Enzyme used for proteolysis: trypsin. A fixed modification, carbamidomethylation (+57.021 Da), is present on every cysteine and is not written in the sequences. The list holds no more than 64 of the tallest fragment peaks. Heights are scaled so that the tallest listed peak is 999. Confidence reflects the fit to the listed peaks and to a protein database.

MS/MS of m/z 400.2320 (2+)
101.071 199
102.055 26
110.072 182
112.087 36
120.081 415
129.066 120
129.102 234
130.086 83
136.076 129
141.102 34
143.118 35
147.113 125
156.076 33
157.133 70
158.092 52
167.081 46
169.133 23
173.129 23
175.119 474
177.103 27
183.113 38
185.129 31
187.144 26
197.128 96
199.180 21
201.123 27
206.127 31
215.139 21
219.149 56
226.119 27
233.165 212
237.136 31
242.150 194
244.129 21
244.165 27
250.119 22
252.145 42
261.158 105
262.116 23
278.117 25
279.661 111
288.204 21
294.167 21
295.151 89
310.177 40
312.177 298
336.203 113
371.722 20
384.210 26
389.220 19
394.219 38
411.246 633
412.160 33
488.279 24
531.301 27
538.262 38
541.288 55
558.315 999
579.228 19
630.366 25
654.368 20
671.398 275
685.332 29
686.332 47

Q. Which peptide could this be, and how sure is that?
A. {"GALFVHR": 0.99}

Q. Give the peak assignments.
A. 175.119 y1 | 312.177 y2 | 411.246 y3 | 558.315 y4 | 279.661 y4++ | 671.398 y5 | 336.203 y5++ | 371.722 y6++ | 129.066 b2 | 242.150 b3 | 389.220 b4 | 158.092 y1-NH3 | 294.167 y2-H2O | 295.151 y2-NH3 | 394.219 y3-NH3 | 541.288 y4-NH3 | 654.368 y5-NH3 | 101.071 a2 | 157.133 internal-AL-CO | 185.129 internal-AL | 233.165 internal-LF-CO | 237.136 internal-VH | 261.158 internal-LF | 110.072 immonium H | 112.087 immonium R-NH3 | 120.081 immonium F

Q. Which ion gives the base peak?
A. m/z: 558.315 | Ion: y4 | Description: the last 4 residues (FVHR), charge 1+

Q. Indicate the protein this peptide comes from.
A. NADH dehydrogenase [ubiquinone] flavoprotein 2, mitochondrial (Ndufv2, Q9D6J6), residues 35 to 41.